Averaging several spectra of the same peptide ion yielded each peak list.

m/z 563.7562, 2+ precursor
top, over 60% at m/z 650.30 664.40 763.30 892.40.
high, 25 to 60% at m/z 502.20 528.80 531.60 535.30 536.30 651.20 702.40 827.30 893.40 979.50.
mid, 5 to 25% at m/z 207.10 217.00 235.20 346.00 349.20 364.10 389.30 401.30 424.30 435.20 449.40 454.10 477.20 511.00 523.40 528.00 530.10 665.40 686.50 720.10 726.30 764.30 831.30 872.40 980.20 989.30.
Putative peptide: FSEIDWSDK
Assignment confidence: near certain
Mods: none
Elemental formula: C51H71N11O18
Monoisotopic mass: 1125.4979 Da
Share of listed intensity explained: 47%
Organism: Schizosaccharomyces pombe
Residues whose order the peaks leave open: S7-K9
Annotation: 892.40 = y(7); 650.30 = y(5); 763.30 = y(6); 535.30 = y(4); 893.40 = y(7) 13C; 651.20 = y(5) 13C; 979.50 = y(8); 235.20 = b(2); 764.30 = y(6) 13C; 349.20 = y(3); 364.10 = b(3); 207.10 = a(2); 477.20 = b(4)

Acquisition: The sample is from Schizosaccharomyces pombe. Dissociation method: CID. Fragments were measured at unit resolution, so match them within 0.5 m/z.